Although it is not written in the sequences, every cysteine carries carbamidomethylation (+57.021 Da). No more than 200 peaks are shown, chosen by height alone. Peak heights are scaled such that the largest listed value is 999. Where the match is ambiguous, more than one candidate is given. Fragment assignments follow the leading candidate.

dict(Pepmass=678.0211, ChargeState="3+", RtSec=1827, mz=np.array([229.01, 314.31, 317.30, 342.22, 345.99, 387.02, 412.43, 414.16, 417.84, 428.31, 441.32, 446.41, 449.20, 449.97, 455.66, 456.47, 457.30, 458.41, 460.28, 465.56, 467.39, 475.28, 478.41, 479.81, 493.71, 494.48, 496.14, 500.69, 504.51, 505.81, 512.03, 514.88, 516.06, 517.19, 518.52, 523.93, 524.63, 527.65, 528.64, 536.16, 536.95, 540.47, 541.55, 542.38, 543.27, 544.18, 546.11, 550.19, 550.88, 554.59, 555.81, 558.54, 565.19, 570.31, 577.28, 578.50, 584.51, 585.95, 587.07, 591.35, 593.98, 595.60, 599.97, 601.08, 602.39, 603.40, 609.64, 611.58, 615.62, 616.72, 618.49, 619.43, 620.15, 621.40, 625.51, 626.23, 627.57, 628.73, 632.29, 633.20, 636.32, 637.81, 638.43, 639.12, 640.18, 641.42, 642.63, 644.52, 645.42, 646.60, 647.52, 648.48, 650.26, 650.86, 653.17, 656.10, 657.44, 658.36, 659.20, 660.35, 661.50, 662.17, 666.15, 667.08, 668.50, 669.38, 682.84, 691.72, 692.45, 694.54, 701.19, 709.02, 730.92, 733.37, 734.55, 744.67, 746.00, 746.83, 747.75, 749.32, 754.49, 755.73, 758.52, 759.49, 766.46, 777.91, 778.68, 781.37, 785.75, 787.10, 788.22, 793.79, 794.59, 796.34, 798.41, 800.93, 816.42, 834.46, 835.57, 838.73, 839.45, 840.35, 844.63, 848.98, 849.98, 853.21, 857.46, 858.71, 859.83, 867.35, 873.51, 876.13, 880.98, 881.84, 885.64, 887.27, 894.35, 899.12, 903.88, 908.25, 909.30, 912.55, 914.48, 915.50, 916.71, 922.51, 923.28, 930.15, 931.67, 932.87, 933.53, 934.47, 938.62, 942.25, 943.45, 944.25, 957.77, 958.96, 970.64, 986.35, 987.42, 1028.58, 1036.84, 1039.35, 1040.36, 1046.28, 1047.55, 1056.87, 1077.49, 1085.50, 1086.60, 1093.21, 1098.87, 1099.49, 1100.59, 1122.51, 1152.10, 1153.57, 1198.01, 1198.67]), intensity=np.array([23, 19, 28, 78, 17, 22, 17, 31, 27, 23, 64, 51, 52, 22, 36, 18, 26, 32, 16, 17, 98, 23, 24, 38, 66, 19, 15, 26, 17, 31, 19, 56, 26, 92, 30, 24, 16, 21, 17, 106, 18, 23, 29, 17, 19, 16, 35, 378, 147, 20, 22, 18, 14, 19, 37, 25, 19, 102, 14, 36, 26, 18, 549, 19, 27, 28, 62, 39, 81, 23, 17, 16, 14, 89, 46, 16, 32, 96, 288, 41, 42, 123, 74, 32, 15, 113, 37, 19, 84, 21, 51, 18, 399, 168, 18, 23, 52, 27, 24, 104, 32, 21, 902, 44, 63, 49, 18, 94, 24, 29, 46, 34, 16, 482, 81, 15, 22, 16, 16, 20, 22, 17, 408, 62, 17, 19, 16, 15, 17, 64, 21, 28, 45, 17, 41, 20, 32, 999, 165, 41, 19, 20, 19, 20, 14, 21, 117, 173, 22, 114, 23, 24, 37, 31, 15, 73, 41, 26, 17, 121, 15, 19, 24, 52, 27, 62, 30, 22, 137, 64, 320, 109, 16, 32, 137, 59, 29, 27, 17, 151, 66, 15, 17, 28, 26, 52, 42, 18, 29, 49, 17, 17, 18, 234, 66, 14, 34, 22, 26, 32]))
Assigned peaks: 317.30 [y3]; 632.29 [y6]; 733.37 [y7]; 834.46 [y8]; 933.53 [y9]; 467.39 [y9^2]; 637.81 [y12^2]; 867.35 [y16^2]; 931.67 [y17^2]; 621.40 [y17^3]; 517.19 [b5]; 986.35 [b9]; 1099.49 [b10]; 550.19 [b10^2]; 1198.67 [b11]; 599.97 [b11^2]; 650.26 [b12^2]; 858.71 [b16^2]; 908.25 [b17^2]; 943.45 [b18^2]; 816.42 [y8-18]; 641.42 [b12-18^2]; 645.42 [b6 or y18^3]; 758.52 [b14^2 or y14^2]; 633.20 [y6 isotope]; 734.55 [y7 isotope]; 835.57 [y8 isotope]; 934.47 [y9 isotope]; 987.42 [b9 isotope]; 1100.59 [b10 isotope]
Candidates, best first:
- VAECGKIPMIVTTDAEVAK, probability 0.99
Modified residues: only the fixed ones | Error: +1.7 ppm | Intensity explained: 49% | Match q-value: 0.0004 | Protein's organism: Acetobacterium wieringae

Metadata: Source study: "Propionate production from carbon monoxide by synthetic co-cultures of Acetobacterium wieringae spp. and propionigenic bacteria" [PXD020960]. The study's record names Acetobacterium wieringae and Anaerotignum neopropionicum DSM 3847. Cell pellets lysed in SDS buffer with sonication; 60 µg protein run shortly on SDS-PAGE, lane cut into four slices, reduced, alkylated, in-gel trypsin digested, C18 cleanup; nanoLC C18 reversed phase, LTQ-Orbitrap XL positive mode, data-dependent CID MS/MS, label-free quantitation. Sample conditions: strain: Acetobacterium wieringae strain JM + Anaerotignum neopropionicum DSM 3847; material: cell pellet; treatment: carbon monoxide with 20 mM acetate; medium: basal medium with 1 mM formate, 0.1 g/L yeast extract, 20 mM acetate, CO/N2/CO2 (50:30:20) headspace; time: day 15; extract: SDS lysate, in-gel trypsin digest; fraction: gel slice 2. The protein sample was treated with trypsin for digestion. The technique used to fragment the peptides was CID. Low-resolution MS/MS; allow 0.5 m/z on fragment masses.